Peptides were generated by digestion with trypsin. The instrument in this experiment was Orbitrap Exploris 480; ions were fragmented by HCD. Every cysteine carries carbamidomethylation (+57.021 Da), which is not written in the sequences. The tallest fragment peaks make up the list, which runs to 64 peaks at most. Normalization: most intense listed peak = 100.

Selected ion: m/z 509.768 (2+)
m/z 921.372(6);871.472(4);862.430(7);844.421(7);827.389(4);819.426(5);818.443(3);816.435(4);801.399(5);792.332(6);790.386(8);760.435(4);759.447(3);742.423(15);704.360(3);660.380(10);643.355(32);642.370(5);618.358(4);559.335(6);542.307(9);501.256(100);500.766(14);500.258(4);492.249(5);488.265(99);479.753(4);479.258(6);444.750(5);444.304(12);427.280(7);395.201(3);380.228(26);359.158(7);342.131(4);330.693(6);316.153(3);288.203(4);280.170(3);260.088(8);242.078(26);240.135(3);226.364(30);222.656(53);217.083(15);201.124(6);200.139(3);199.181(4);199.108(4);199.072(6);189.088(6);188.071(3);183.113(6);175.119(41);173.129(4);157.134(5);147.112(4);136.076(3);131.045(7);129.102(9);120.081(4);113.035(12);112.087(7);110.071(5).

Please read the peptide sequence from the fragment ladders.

Since the precursor at m/z 509.768 has charge 2+, its neutral mass is 1017.521 Da.

y ladder, read from the C-terminal end, beginning with water plus a proton (19.018):
y1 175.119: +156.101 = R
y3 444.304: +269.185 = a gap, perhaps L/I + R
y4 559.335: +115.031 = D
y5 660.380: +101.045 = T
y6 759.447: +99.067 = V
Difference between MH+ and the last y ion: 259.08 = a gap, perhaps C(+57.02) + V, or M + Q

b ladder from the N-terminus, baseline proton = 1.007:
b1 131.045: +130.038 = S with the terminal +43.01
b2 260.088: +129.043 = E
b3 359.158: +99.070 = V
b? 844.421: +485.263 = a gap (residues unknown)
(MH+ - H2O) less the final b ion: 156.10 = R

Combined: [Carbamyl]-SEVTD(269.185 Da)R. These steps give only the mass of each gap.

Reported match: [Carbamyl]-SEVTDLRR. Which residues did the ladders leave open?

269.185 Da is LR, whose residues add up to 269.185.
Its calculated mass is 1017.520 Da, and the precursor gives 1017.521.

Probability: 90%
Fragment annotation: imm. R-NH3 = 112.087 | b1 = 131.045 | int. VT-CO = 173.129 | y1 = 175.119 | int. VT-H2O = 183.113 | int. TD-CO = 189.088 | int. TD-H2O = 199.072 | int. VT = 201.124 | int. TD = 217.083 | b2-H2O = 242.078 | b2 = 260.088 | y4²⁺ = 280.170 | int. VTD = 316.153 | y5²⁺ = 330.693 | b3 = 359.158 | y6²⁺ = 380.228 | y3-NH3 = 427.280 | y3 = 444.304 | y7²⁺ = 444.750 | prec-H2O²⁺ = 500.766 | prec-NH3²⁺ = 501.256 | y4-NH3 = 542.307 | y4 = 559.335 | y5-H2O = 642.370 | y5-NH3 = 643.355 | y5 = 660.380 | y6-NH3 = 742.423 | y6 = 759.447 | b7-NH3 = 827.389 | b7 = 844.421 | y7-NH3 = 871.472